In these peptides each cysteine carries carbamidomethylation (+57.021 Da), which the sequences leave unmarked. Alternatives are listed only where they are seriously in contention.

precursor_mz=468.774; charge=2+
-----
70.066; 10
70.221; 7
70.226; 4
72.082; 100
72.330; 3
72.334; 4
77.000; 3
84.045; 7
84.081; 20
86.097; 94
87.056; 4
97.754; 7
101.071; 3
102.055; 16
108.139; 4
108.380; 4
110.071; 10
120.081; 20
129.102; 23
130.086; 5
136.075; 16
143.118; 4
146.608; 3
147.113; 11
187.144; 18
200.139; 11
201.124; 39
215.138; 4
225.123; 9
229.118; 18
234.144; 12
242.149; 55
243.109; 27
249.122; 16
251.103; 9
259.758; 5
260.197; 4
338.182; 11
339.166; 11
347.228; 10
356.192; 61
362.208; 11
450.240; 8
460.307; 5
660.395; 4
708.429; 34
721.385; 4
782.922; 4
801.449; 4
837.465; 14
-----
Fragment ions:
immonium V: 72.082
immonium E-H2O: 84.045
immonium K-NH3: 84.081
immonium L/I: 86.097
immonium E: 102.055
immonium F: 120.081
y1-H2O: 129.102
y1-NH3: 130.086
y1: 147.113
a2: 201.124
b2: 229.118
y2: 234.144
int(TF): 249.122
y3: 347.228
int(TFL): 362.208
y4: 460.307
y6: 708.429
y7: 837.465
Ranked matches:
  VETFLLSK | 0.99
Modifications: none; Calculated monoisotopic mass: 935.5328 Da; Backbone bonds with an ion: 6 of 7; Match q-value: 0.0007; Source protein: Efflux transporter, RND family, MFP subunit (Fjoh_4286, A5FBW7); Position in protein: 37-44; Taxon: Flavobacterium johnsoniae; Observed mass: 935.533 Da

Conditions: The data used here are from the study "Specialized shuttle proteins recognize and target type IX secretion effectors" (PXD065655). The sample is from Flavobacterium johnsoniae. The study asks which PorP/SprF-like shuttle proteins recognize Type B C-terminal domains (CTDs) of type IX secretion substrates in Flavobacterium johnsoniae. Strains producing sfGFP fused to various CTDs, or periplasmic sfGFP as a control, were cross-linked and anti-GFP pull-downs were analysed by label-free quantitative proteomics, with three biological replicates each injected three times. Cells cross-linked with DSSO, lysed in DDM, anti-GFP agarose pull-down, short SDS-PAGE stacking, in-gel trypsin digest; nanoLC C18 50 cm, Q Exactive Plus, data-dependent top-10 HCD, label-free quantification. Sample details: strain: CJ1827 (streptomycin-resistant derivative of ATCC 17061); material: cell lysate; medium: Casitone Yeast Extract (CYE); extract: anti-GFP co-immunoprecipitation after DSSO cross-linking. Digestion enzyme: trypsin. These spectra were measured on Q Exactive Plus. Where isotope peaks gave a fragment's charge, it was converted to its singly charged m/z.